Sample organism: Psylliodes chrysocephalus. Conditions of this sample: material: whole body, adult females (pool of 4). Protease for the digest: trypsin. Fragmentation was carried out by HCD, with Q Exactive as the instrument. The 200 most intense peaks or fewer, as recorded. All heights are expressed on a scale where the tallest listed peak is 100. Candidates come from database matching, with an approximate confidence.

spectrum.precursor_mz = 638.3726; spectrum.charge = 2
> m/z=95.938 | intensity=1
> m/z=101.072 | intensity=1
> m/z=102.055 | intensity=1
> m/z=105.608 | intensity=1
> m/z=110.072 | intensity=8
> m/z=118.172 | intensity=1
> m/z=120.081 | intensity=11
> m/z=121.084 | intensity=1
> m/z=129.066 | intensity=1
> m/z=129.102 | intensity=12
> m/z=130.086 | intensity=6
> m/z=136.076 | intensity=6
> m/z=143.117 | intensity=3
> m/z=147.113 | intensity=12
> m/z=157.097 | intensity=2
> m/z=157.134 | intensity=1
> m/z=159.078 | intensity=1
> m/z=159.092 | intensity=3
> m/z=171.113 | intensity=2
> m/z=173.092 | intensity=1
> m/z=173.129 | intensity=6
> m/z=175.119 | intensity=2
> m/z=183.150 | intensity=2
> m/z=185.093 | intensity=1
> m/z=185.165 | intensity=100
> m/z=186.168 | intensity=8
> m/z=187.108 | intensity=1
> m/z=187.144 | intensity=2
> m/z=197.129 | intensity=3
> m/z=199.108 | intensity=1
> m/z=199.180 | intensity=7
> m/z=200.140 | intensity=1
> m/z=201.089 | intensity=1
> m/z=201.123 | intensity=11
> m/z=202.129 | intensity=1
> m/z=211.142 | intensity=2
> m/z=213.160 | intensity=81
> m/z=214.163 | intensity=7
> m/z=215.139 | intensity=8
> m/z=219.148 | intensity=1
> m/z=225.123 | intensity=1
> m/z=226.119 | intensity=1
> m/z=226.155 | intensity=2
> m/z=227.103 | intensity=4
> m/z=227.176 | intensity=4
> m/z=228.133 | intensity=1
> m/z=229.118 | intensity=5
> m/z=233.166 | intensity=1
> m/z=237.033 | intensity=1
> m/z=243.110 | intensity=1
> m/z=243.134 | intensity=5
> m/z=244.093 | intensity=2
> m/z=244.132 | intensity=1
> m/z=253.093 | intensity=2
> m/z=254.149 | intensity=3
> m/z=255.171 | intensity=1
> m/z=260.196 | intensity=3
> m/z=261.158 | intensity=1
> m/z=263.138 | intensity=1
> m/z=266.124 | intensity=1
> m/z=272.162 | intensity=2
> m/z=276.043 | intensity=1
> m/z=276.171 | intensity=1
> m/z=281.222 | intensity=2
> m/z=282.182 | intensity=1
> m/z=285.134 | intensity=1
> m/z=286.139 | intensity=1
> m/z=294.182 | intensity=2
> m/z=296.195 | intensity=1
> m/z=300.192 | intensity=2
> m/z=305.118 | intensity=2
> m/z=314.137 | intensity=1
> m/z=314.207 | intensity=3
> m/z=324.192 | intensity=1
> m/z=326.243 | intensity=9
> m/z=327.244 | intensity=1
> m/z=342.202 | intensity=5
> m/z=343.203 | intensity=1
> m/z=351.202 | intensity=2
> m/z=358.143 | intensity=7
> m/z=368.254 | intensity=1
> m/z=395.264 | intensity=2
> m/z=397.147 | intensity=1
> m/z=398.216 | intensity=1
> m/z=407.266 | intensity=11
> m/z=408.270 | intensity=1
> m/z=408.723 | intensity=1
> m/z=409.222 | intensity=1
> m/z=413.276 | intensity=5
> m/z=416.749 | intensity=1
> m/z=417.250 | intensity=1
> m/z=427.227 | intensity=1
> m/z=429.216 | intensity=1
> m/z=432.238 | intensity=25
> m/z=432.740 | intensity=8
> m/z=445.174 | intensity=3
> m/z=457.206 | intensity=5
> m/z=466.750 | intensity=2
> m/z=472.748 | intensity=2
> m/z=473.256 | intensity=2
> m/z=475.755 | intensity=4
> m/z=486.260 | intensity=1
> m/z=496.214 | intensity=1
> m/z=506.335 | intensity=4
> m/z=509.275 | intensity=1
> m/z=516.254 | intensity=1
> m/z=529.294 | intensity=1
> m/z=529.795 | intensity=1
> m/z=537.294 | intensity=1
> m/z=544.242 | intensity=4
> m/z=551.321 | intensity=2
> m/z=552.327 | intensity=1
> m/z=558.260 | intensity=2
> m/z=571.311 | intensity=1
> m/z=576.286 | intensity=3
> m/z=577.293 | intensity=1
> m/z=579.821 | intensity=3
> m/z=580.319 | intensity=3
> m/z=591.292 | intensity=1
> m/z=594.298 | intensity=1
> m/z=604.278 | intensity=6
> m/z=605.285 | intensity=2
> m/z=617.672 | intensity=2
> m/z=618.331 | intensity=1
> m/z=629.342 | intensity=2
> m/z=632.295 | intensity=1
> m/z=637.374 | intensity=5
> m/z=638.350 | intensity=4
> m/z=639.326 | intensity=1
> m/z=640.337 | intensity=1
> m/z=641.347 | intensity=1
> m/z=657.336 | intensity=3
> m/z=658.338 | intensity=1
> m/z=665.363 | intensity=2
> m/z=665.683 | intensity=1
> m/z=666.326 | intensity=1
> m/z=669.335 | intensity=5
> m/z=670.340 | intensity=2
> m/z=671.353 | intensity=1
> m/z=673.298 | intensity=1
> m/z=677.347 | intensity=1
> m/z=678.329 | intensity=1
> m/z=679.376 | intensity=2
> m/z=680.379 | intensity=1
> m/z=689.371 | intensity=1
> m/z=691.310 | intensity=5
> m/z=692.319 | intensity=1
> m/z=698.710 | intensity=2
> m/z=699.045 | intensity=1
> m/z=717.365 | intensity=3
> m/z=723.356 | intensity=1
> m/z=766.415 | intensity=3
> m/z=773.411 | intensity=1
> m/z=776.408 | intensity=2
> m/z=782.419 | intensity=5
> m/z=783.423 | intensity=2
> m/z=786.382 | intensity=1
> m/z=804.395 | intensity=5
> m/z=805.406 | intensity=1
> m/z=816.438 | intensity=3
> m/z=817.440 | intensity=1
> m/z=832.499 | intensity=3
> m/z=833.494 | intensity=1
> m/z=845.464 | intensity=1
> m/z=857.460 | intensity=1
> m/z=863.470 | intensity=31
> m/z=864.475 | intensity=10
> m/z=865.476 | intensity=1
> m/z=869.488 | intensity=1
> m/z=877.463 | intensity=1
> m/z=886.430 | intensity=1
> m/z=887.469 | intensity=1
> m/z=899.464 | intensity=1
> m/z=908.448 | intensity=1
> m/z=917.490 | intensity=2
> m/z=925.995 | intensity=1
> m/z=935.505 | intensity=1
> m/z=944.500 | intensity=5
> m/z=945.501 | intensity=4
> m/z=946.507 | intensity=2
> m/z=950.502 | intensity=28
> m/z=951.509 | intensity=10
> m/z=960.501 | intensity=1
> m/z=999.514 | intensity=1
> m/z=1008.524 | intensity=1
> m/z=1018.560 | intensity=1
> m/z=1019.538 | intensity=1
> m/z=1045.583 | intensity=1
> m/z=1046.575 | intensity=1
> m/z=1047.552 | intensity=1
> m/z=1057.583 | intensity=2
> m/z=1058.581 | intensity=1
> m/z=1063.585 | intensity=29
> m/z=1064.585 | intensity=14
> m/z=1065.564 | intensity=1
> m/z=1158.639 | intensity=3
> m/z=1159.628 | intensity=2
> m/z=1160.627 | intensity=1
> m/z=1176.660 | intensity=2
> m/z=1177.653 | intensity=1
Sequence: VLLSPEMVFIK
Confidence: high
Close rivals: none
Mods: none
Elemental formula: C61H102N12O15S
Monoisotopic mass: 1274.7308 Da
Share of listed intensity explained: 67%
Bond coverage: 9 of 10
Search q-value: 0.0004
From protein: Protein-lysine N-methyltransferase SMYD4 (PSYICH_LOCUS655, A0A9P0G4S8)
Protein positions: 274-284
Identified fragments: 102.055 immonium E, 120.081 immonium F, 121.084 immonium F iso1, 129.102 y1-H2O, 130.086 y1-NH3, 147.113 y1, 157.097 int. SP-CO, 173.129 int. LS-CO, 185.093 int. SP, 185.165 a2, 186.168 a2 iso1, 199.108 int. PE-CO, 199.180 int. LL-CO, 201.123 int. LS, 202.129 int. LS iso1, 213.160 b2, 214.163 b2 iso1, 227.103 int. PE, 227.176 int. LL, 233.166 int. FI-CO, 260.196 y2, 261.158 int. FI, 296.195 int. LLS-H2O, 314.137 int. SPE, 314.207 int. LLS, 326.243 b3, 327.244 b3 iso1, 358.143 int. PEM, 395.264 b4-H2O, 407.266 y3, 408.270 y3 iso1, 413.276 b4, 432.238 y7++, 432.740 y7++ iso1, 445.174 int. SPEM, 466.750 y8-H2O++, 475.755 y8++, 506.335 y4, 604.278 int. PEMVF, 605.285 int. PEMVF iso1, 717.365 int. PEMVFI, 766.415 y6, 845.464 y7-H2O, 863.470 y7, 864.475 y7 iso1, 865.476 y7 iso2, 869.488 b8, 950.502 y8, 951.509 y8 iso1, 1045.583 y9-H2O, 1063.585 y9, 1064.585 y9 iso1, 1176.660 y10, 1177.653 y10 iso1